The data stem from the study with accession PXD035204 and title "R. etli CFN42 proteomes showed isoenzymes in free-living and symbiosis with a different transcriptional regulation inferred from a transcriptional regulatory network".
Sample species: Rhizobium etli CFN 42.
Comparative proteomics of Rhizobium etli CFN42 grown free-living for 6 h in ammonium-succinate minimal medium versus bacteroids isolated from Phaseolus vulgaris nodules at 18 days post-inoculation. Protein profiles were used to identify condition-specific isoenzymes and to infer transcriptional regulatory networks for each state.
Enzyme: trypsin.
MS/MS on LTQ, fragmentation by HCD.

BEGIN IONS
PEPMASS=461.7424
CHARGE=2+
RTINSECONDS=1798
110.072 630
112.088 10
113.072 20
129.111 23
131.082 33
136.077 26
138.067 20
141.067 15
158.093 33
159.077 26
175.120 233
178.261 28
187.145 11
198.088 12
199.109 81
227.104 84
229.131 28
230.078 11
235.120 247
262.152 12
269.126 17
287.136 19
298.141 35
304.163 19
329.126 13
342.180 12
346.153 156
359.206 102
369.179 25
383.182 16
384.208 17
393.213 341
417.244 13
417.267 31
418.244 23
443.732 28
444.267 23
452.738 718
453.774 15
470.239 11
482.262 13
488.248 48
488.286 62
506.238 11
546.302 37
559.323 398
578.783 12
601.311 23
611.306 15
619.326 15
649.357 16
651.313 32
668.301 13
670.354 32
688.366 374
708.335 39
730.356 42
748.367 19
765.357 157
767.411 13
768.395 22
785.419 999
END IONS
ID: HPEAALER (99%)
PTMs: none; Molecular formula: C39H63N13O13; Precursor error: +3.7 ppm; Bond coverage: 7 of 7; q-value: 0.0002; Taxon: Rhizobium etli; Observed mass: 921.470 Da; Residues the ladder does not order: none
Annotated peaks: {"175.12": "y1", "304.16": "y2", "417.24": "y3", "488.29": "y4", "559.32": "y5", "688.37": "y6", "785.42": "y7", "393.21": "y7++", "235.12": "b2", "506.24": "b5", "619.33": "b6", "748.37": "b7", "158.09": "y1-NH3", "287.14": "y2-NH3", "670.35": "y6-H2O", "767.41": "y7-H2O", "768.40": "y7-NH3", "384.21": "y7-H2O++", "346.15": "b3-H2O", "601.31": "b6-H2O", "730.36": "b7-H2O", "452.74": "p-H2O++", "199.11": "internal PE-CO", "227.10": "internal PE", "298.14": "internal PEA", "369.18": "internal PEAA", "482.26": "internal PEAAL", "611.31": "internal PEAALE", "110.07": "imm. H", "112.09": "imm. R-NH3"}